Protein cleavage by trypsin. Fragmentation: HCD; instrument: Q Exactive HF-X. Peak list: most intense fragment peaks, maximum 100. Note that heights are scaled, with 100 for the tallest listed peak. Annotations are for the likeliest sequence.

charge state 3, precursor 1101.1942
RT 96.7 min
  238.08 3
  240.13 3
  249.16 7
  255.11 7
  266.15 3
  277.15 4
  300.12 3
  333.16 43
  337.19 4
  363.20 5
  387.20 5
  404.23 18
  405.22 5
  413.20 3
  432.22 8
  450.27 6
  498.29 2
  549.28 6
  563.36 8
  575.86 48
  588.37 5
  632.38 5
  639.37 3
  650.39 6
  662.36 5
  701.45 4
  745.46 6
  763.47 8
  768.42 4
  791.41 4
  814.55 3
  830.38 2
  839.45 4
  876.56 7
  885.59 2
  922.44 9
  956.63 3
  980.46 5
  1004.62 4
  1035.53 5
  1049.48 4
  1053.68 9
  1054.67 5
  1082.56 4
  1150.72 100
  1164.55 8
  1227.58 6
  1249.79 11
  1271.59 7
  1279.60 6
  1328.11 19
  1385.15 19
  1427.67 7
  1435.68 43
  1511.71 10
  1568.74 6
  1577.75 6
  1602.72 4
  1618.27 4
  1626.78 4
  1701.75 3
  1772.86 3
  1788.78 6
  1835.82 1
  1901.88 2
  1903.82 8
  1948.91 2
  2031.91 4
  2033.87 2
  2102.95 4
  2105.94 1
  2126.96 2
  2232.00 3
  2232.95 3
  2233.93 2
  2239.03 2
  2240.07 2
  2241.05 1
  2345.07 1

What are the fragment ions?
300.12	internal-PDS
333.16	b(3)
363.20	y(3)
387.20	y(6)-H2O++
404.23	a(4)
413.20	internal-PDSI
432.22	b(4)
549.28	y(4)
639.37	internal-PDSILL
662.36	y(5)
791.41	y(6)
922.44	y(7)
1035.53	y(8)
1279.60	y(10)
1435.68	y(25)++
1568.74	y(28)-H2O++
1577.75	y(28)++
1701.75	y(14)
1788.78	y(15)
1903.82	y(16)
2031.91	y(17)
2102.95	y(18)
2232.00	y(19)
2345.07	y(20)

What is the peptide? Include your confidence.
FANVPDSILLEAKDSGYSDDEIMELWSTR
Match confidence: 0.99

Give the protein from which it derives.
Pogo transposable element with ZNF domain (Pogz, Q8BZH4), residues 1179 to 1207.